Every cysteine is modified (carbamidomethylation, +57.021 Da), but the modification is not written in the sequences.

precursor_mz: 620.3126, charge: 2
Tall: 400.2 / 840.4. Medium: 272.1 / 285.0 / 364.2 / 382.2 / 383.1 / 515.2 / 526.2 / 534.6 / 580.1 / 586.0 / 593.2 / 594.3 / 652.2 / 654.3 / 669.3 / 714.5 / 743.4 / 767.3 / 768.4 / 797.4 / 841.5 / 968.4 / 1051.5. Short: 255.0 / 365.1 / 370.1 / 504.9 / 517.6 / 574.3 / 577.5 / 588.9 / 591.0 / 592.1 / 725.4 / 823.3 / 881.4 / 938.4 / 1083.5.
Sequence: RDQDAHTIQR (confident)
PTMs: none | Elemental formula: C49H82N20O18 | Theoretical neutral mass: 1238.6116 Da | Share of listed intensity explained: 57% | Backbone bonds with an ion: 5 of 9 | Neutral mass: 1238.611 Da
Assignments:
  255.0 b2-NH3
  272.1 b2
  382.2 b3-H2O
  400.2 b3
  515.2 b4
  654.3 y5
  725.4 y6
  823.3 y7-NH3
  840.4 y7
  841.5 y7 isotope
  968.4 y8
  1083.5 y9

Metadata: The study's record names Mus musculus and Rattus norvegicus. Sample conditions: material: brain membrane fraction; treatment: affinity purification with anti-NRX1-3; method: Orbitrap Elite, CID top10. enzyme=trypsin. Low-resolution MS/MS; allow 0.5 m/z on fragment masses.